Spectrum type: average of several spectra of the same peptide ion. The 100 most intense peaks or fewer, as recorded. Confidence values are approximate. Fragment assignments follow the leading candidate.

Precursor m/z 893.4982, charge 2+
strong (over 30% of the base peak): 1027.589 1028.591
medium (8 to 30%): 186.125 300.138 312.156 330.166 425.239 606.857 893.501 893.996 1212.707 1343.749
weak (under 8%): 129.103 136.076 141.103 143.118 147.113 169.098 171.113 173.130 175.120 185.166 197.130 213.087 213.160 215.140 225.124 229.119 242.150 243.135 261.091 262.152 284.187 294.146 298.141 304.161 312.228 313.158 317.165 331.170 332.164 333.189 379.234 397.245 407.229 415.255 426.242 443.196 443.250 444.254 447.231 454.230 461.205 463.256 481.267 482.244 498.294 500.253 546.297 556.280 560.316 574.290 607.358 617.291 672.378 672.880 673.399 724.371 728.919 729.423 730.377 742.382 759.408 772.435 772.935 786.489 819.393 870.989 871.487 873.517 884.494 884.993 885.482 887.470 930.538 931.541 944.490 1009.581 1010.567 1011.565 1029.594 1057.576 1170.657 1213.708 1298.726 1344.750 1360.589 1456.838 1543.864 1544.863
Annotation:
y9 930.538
y10 +P 1027.589
y12 +KG 1212.707
y12^2+ 606.857
y13 +M 1343.749
y13^2+ 672.378
y14 +L 1456.838
y14^2+ 728.919
y15 +S 1543.864
y15^2+ 772.435
b2 +EI 243.135
b3 +S 330.166
b4 +L 443.250
b5 +M 574.290
b7 +KG 759.408
y10-H2O 1009.581
y10-NH3 1010.567
b2-H2O 225.124
b3-H2O 312.156
b4-H2O 425.239
b5-H2O 556.280
b7-NH3 742.382
a2 215.140
a4 415.255
a5 546.297
precursor-H2O^2+ 884.494
precursor^2+ 893.501
int. KG 186.125
int. MKG 317.165
int. SLM 332.164
b3-H2O 13C 313.158
b3 13C 331.170
b4-H2O 13C 426.242
b4 13C 444.254
y12^2+ 13C 607.358
y13^2+ 13C 672.880
y14^2+ 13C 729.423
y15^2+ 13C 772.935
precursor-H2O^2+ 13C 884.993
precursor-H2O^2+ 13C2 885.482
precursor^2+ 13C 893.996
y9 13C 931.541
y10-NH3 13C 1011.565
y10 13C 1028.591
y10 13C2 1029.594
y12 13C 1213.708
y13 13C 1344.750
y15 13C 1544.863
Peptide matches:
1. EISLMKGPSLLINASRG	0.65
2. EISLMKPGSLLINASRG	0.10

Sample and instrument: Sampled organism(s): Escherichia coli. For these spectra the fragmentation method was HCD.